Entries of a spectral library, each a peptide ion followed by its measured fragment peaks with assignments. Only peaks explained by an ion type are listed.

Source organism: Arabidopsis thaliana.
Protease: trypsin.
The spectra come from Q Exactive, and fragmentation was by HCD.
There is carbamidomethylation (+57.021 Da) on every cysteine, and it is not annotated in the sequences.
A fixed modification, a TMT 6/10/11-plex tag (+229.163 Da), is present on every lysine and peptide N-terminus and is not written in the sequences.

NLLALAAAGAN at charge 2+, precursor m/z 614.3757
115.089 3 internal AA-CO
133.063 51 y1
143.084 7 internal AA
157.136 1 internal LA-CO
185.131 3 internal LA
186.091 2 y2-H2O
187.074 9 y2-NH3
200.106 10 internal AAG
204.101 9 y2
230.174 11 whole tag
244.097 1 y3-NH3
256.170 2 internal ALA
261.124 4 y3
271.145 3 internal AAAG
315.135 1 y4-NH3
332.162 2 y4
344.218 8 b1
429.312 4 a2
457.305 16 b2
542.393 3 a3
570.391 27 b3
641.430 100 b4
726.521 3 a5
754.515 60 b5
797.559 2 a6
825.554 36 b6
896.591 13 b7
1024.650 2 b9
P(correct): 0.99

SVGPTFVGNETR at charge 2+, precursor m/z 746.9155
112.089 6 imm(R-NH3)
120.084 8 imm(F)
158.095 7 y1-NH3
175.122 29 y1
230.174 100 whole tag
259.145 8 y2-NH3
276.173 24 y2
289.213 8 a1
317.207 30 b1
388.285 11 a2
416.281 7 b2
473.300 12 b3
671.407 9 b5
675.367 7 y6
738.416 11 precursor-NH3 2+
790.471 7 a6
818.471 16 b6
917.540 8 b7
1020.541 13 y9
1077.545 24 y10
1176.628 9 y11
1177.616 7 y11 isotope
1318.685 9 b11
P(correct): 0.99

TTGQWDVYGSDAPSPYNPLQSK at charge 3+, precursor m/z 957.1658
136.078 44 imm(Y)
157.099 8 internal PS-CO
159.094 9 imm(W)
167.084 8 internal PS-H2O
169.100 2 internal AP
183.152 7 internal PL-CO
185.095 9 internal PS
211.147 4 internal PL
212.106 4 internal NP
221.096 8 internal YG
230.174 23 whole tag
233.132 19 internal PY-CO
242.081 4 internal GSD-H2O
260.091 4 internal GSD
261.127 15 internal PY
290.118 3 internal YGS-H2O
302.118 10 internal WD
308.129 2 internal YGS
331.127 3 internal GSDA
331.221 6 b1
339.208 5 internal PLQ
375.172 27 internal PYN
376.180 6 internal PYN isotope
376.281 20 y1
401.261 7 y5 2+
423.158 9 internal YGSD
432.274 5 b2
445.215 4 internal PSPY
458.287 4 y6 2+
462.203 3 internal SPYN
463.315 41 y2
489.295 6 b3
559.258 5 internal PSPYN
573.364 3 y3-H2O
574.351 8 y3-NH3
588.345 8 y8 2+
589.356 8 a4
590.368 3 a4 isotope
591.376 35 y3
617.356 42 b4
680.391 5 y10 2+
704.460 11 y4
801.516 98 y5
898.533 3 y6-NH3
915.561 22 y6
918.466 100 b6
989.538 6 a7
1017.537 54 b7
1078.628 5 y7
1152.594 3 a8
1175.683 22 y8
1180.600 16 b8
1237.625 6 b9
1262.714 6 y9
1324.667 3 b10
1342.735 3 y10-NH3
1343.739 3 y10-NH3 isotope
1359.771 20 y10
1422.670 2 b11-NH3
1439.689 22 b11
1510.727 10 b12
P(correct): 0.99

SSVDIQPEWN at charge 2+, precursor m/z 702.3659
159.094 63 imm(W)
199.111 16 internal PE-CO
227.107 30 internal PE
230.173 29 whole tag
302.118 31 y2-NH3
319.145 11 y2
404.242 6 b2
413.192 6 internal PEW
503.321 7 b3
618.340 100 b4
731.424 32 b5
831.503 12 a6
859.492 35 b6
1085.583 9 b8
P(correct): 0.99